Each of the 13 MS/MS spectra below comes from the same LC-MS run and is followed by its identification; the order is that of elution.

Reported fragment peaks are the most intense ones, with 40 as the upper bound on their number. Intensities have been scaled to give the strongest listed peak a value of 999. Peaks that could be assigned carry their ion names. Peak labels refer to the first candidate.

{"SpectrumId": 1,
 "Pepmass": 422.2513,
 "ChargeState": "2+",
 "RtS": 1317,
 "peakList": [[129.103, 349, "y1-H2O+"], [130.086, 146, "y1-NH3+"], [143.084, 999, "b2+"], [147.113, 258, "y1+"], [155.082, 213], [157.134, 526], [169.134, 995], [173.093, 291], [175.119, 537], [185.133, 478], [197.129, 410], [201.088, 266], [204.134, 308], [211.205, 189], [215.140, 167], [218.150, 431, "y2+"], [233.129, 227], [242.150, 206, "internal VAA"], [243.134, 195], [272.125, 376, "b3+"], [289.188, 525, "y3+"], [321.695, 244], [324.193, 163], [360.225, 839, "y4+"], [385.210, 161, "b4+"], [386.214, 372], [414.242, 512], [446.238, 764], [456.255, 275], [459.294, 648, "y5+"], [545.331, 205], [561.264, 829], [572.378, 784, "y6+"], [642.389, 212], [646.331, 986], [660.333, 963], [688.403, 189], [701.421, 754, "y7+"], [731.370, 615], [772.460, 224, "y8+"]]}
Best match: AAELVAAAK (prob. 0.99)
Molecular formula: C37H66N10O12 | Theoretical neutral mass: 842.4862 Da | Bond coverage: 8 of 8 | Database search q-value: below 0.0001 | Protein match: PmbA (pmbA, Q579N4) | Residues: 14-22

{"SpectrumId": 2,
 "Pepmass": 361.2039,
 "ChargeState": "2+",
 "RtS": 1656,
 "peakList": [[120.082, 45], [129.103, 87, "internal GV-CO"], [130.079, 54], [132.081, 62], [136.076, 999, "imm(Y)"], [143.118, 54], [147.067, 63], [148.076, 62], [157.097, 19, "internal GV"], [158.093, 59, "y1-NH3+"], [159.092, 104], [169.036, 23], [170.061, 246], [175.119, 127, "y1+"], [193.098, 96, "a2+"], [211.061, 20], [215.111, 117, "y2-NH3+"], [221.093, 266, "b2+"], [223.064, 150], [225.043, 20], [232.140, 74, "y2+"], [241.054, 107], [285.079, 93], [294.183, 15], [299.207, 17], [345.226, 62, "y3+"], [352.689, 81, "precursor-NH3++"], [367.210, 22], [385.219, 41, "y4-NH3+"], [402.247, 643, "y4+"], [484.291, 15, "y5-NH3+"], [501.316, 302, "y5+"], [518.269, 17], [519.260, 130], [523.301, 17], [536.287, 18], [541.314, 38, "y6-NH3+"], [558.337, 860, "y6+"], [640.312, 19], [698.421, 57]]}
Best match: YGVGIGR (prob. 0.99)
Molecular formula: C32H52N10O9 | Theoretical neutral mass: 720.3919 Da | Bond coverage: 6 of 6 | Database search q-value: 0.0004 | Protein match: L,D-TPase catalytic domain-containing protein (BruAb1_0586, Q57EH0) | Residues: 122-128

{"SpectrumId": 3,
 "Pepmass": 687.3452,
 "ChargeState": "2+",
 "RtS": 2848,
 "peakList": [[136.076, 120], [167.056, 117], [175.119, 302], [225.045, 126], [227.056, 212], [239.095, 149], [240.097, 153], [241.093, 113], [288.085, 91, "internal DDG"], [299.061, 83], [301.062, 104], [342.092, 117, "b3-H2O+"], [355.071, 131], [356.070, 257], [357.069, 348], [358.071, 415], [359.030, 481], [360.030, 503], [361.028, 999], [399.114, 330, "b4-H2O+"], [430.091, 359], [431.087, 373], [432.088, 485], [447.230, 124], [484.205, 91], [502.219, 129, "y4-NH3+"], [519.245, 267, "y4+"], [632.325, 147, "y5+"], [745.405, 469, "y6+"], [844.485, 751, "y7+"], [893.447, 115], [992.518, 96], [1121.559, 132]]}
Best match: EDDGIVLIDQEK (prob. 0.90)
Molecular formula: C58H96N14O24 | Theoretical neutral mass: 1372.6722 Da | Bond coverage: 4 of 11 | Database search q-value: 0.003 | Protein match: NarH, respiratory nitrate reductase, beta subunit (narH, Q577B3) | Residues: 204-215

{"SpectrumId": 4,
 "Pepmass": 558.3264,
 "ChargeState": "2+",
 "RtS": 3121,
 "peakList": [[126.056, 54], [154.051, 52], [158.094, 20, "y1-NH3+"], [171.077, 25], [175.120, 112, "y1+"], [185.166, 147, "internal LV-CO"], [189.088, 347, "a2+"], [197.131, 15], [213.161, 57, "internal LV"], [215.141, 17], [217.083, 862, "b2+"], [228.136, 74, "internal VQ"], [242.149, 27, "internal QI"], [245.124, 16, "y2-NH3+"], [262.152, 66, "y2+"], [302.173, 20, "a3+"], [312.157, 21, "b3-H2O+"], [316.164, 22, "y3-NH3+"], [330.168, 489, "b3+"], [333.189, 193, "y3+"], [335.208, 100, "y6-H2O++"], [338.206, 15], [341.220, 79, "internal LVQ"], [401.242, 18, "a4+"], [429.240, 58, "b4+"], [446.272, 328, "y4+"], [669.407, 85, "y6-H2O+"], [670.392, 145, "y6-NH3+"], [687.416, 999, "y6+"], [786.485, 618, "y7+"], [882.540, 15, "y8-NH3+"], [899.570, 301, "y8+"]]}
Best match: SELVQIIASR (prob. 0.99)
Molecular formula: C48H86N14O16 | Theoretical neutral mass: 1114.6346 Da | Bond coverage: 7 of 9 | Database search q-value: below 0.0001 | Protein match: Integration host factor subunit beta (ihfB, Q57FM3) | Residues: 4-13

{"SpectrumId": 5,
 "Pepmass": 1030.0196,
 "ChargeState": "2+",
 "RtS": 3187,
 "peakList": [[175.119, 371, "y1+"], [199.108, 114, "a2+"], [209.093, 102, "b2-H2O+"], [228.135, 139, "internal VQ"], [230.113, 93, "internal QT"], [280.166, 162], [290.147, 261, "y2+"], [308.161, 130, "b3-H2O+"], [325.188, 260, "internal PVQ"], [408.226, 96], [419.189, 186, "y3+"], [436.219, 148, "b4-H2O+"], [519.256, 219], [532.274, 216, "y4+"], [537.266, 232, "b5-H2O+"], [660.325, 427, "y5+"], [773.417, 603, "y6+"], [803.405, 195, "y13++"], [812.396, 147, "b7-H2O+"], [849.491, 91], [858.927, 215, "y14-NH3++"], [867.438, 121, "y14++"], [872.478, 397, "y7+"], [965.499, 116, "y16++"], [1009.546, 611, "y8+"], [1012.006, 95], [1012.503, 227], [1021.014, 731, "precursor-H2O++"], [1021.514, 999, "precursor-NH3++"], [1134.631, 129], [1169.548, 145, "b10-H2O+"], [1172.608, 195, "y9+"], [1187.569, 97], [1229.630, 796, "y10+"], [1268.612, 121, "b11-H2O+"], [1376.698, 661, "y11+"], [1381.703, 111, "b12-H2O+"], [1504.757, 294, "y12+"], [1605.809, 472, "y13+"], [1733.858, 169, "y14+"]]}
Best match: EPVQTQFGYHVIQLEDR (prob. 0.99)
Molecular formula: C92H139N25O29 | Theoretical neutral mass: 2058.0171 Da | Bond coverage: 15 of 16 | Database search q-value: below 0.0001 | Protein match: Parvulin-like PPIase (BruAb1_1919, Q57AV6) | Residues: 244-260

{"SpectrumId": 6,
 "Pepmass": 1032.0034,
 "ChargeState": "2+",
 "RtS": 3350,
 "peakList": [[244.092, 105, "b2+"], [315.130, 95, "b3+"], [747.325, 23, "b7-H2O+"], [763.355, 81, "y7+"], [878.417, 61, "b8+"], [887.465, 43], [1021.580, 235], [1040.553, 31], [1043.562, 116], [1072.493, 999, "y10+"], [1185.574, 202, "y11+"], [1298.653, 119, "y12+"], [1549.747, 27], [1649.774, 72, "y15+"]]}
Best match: DQAVTSYLLPPDTEAESAR (prob. 0.90)
Molecular formula: C88H139N23O34 | Theoretical neutral mass: 2061.9855 Da | Bond coverage: 7 of 18 | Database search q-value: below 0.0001 | Protein match: Hypothetical protease (BruAb2_0203, Q579N7) | Residues: 445-463

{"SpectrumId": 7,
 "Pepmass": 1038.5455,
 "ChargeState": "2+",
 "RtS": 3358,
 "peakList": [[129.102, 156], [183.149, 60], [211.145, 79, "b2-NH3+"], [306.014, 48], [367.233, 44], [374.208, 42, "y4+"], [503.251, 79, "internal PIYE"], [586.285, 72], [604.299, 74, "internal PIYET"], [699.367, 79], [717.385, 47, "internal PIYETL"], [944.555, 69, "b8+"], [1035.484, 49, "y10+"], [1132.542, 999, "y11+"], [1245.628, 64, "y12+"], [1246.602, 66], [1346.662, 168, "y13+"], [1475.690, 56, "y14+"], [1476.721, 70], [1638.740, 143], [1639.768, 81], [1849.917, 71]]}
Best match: VKPIYETLPGWSETTAGAR (prob. 0.90)
Molecular formula: C94H146N24O29 | Theoretical neutral mass: 2075.0688 Da | Bond coverage: 6 of 18 | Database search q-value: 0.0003 | Protein match: Adenylosuccinate synthetase (purA, P0C115) | Residues: 366-384

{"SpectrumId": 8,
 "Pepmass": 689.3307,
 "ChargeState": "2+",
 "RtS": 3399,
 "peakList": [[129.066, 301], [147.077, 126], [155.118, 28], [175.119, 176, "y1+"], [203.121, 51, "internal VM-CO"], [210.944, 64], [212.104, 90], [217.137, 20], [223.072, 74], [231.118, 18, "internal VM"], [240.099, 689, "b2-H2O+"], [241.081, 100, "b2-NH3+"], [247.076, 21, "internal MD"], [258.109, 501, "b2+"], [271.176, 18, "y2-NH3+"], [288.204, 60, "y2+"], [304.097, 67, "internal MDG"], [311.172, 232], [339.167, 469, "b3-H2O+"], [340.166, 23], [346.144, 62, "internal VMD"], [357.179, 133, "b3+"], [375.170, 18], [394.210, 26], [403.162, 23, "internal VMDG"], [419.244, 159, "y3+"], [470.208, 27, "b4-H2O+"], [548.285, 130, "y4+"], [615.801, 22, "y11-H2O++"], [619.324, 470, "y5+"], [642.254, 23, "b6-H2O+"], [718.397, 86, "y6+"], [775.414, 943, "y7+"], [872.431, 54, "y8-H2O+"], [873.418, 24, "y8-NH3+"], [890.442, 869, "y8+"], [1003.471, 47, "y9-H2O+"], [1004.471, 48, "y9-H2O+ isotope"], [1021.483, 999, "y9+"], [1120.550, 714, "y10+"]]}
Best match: EQVMDGVAEMIR (prob. 0.99)
Molecular formula: C56H96N16O20S2 | Theoretical neutral mass: 1376.6428 Da | Bond coverage: 10 of 11 | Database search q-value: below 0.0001 | Protein match: Urease subunit gamma 1 (ureA1, P0C121) | Residues: 67-78

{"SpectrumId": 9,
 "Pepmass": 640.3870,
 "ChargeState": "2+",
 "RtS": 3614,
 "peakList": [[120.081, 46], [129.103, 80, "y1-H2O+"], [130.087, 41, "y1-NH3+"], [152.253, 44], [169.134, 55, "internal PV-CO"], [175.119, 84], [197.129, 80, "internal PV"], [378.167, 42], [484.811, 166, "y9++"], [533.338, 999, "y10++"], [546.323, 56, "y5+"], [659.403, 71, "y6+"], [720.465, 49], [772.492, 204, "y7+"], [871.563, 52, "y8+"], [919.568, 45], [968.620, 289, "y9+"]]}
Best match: VDPPVLLSLAQK (prob. 0.99)
Molecular formula: C59H102N14O17 | Theoretical neutral mass: 1278.7547 Da | Bond coverage: 6 of 11 | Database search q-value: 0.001 | Protein match: GTPase Era (era, Q57E79) | Residues: 140-151

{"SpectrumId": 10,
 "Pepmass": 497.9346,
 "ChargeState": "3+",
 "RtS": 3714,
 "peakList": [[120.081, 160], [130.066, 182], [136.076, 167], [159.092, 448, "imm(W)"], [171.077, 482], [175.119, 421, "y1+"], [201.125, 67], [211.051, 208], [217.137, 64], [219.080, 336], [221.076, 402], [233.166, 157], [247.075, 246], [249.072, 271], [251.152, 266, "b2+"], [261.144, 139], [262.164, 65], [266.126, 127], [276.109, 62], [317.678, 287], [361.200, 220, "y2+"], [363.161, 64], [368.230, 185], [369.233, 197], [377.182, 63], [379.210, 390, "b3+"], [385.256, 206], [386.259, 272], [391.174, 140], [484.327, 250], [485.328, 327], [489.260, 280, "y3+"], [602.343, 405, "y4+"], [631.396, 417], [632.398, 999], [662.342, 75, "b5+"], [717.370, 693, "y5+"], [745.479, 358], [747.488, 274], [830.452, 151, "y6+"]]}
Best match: IHQPWLDLQWR (prob. 0.99)
Molecular formula: C71H102N20O16 | Theoretical neutral mass: 1490.7783 Da | Bond coverage: 8 of 10 | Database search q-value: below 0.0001 | Protein match: Glutathione S-transferase family protein (BruAb1_0721, Q57E38) | Residues: 119-129

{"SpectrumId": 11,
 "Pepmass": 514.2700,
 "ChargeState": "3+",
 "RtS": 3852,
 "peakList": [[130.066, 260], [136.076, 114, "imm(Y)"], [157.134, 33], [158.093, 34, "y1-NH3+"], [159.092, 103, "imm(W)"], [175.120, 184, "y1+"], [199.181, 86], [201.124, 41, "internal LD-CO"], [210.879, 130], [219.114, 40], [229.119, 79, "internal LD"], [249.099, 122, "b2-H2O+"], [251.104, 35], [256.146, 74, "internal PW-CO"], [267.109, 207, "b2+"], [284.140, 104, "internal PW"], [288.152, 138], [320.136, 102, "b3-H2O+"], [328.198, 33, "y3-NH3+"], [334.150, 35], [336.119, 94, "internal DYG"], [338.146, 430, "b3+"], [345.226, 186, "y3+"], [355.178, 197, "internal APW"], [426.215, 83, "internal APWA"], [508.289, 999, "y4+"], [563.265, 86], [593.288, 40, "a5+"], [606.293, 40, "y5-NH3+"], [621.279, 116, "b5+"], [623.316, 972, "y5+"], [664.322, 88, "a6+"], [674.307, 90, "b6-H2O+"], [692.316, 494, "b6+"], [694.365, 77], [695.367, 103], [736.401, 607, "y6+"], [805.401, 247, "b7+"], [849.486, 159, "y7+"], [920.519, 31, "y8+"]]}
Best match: EHAPWALLDYGIR (prob. 0.99)
Molecular formula: C72H105N19O19 | Theoretical neutral mass: 1539.7834 Da | Bond coverage: 9 of 12 | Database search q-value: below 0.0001 | Protein match: 3-isopropylmalate dehydratase small subunit (leuD, Q579A4) | Residues: 84-96

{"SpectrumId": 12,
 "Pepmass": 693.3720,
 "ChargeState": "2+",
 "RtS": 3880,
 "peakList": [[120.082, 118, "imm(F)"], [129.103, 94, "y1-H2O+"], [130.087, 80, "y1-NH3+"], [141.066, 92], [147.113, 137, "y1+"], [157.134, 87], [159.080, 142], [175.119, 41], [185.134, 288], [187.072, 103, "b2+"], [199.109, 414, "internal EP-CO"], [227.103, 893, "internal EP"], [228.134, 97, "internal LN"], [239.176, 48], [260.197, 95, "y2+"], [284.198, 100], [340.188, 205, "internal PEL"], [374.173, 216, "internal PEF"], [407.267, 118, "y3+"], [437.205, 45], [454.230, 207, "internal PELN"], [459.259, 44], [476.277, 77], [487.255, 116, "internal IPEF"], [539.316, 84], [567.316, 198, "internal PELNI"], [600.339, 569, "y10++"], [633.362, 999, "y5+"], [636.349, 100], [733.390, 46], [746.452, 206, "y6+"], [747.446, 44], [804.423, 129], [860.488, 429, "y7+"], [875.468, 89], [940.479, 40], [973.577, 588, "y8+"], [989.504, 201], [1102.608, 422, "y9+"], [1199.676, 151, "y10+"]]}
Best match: GEPELNIPEFIK (prob. 0.99)
Molecular formula: C64H100N14O20 | Theoretical neutral mass: 1384.7238 Da | Bond coverage: 9 of 11 | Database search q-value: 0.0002 | Protein match: ABC transporter, ATP-binding protein (BruAb1_0941, Q57DH9) | Residues: 113-124

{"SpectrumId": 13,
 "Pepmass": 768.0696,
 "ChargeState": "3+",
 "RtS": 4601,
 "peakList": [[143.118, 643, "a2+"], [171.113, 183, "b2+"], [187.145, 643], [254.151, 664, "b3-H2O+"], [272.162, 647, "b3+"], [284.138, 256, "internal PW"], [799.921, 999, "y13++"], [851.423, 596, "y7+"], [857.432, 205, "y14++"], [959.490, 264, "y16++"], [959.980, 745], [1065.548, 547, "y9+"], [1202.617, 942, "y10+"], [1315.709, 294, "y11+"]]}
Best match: GLTIGFDPWLHTIYEAEALR (prob. 0.90)
Molecular formula: C108H160N26O30 | Theoretical neutral mass: 2301.1794 Da | Bond coverage: 9 of 19 | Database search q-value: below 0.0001 | Protein match: Aminopeptidase P (BruAb1_1413, Q57C91) | Residues: 115-134

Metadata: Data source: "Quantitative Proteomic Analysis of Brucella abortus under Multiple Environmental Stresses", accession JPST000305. In terms of species, the sample is from Brucella abortus. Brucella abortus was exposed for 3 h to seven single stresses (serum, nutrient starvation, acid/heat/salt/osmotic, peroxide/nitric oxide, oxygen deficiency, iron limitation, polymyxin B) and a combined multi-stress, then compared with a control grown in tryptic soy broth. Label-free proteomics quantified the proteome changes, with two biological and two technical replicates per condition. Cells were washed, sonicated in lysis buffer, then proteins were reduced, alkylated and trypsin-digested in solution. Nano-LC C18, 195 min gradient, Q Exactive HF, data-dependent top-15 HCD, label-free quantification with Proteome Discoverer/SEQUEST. For digestion, trypsin was used.